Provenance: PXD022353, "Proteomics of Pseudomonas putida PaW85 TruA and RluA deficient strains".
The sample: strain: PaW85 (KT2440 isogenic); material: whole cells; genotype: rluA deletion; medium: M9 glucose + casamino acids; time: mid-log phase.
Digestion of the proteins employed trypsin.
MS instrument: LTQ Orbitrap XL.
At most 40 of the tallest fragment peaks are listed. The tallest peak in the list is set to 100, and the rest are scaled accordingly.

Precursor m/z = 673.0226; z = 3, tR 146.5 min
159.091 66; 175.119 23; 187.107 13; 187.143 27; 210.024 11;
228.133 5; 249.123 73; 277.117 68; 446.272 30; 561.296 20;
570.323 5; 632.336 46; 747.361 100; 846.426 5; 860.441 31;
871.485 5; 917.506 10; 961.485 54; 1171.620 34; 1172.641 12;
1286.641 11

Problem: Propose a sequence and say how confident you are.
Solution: FEAGVVKDPITIDADATVR [99%]

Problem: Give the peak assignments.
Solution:
y1	175.119
int AGV	228.133
a2	249.123
b2	277.117
y4	446.272
y5	561.296
y6	632.336
y7	747.361
b8	846.426
y8	860.441
y9	961.485
y11	1171.620
y12	1286.641

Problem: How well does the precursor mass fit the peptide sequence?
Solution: Theoretical m/z 673.0249; mass error -3.4 ppm.

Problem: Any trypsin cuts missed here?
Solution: Yes, 1: after K7.